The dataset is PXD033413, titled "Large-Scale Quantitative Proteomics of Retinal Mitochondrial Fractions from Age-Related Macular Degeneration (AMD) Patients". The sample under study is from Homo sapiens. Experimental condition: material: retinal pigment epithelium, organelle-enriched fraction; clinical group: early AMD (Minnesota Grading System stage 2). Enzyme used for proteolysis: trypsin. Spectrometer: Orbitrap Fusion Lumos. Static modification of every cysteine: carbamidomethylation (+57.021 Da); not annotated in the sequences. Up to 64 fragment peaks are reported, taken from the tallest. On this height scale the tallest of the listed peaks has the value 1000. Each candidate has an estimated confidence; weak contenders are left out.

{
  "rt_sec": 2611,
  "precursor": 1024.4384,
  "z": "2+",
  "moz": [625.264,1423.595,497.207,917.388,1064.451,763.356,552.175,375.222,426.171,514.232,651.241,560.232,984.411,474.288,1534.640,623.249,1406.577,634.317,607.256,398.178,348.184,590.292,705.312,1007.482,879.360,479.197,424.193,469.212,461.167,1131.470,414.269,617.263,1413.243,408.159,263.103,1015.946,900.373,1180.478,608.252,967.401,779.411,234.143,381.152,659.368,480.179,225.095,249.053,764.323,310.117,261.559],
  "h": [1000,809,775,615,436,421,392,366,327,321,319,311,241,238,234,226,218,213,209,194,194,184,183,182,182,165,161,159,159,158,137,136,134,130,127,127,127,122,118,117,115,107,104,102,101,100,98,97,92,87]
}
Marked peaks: y2 +SK (234.14); y3 +N (348.18); y5 +NQ (590.29); y6 +D (705.31); y8 +PD (917.39); y9 +F (1064.45); y12 +PFD (1423.60); b4 (426.17); b5 +A (497.21); b6 +Q (625.26); b9 +PFD (984.41); b10 +F (1131.47); y8-NH3 (900.37); y12-NH3 (1406.58); y13-NH3 (1534.64); b4-H2O (408.16); b5-H2O (479.20); b5-NH3 (480.18); b6-H2O (607.26); a4 (398.18); a5 (469.21); internal SH (225.10); internal FD (263.10); internal SHAQ (424.19)
Likeliest peptide: SNSHAQPFDFPDDNQNSK 0.99
Modified residues: none; Elemental formula: C86H122N26O33; Calculated monoisotopic mass: 2046.8668 Da; Mass error: -2.2 ppm; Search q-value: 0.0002; Taxon: Homo sapiens; Cleavage: one end was not made by the enzyme; Stretches of unproven order: S1-H4, P7-D9, P11-D12, N14-Q15, S17-K18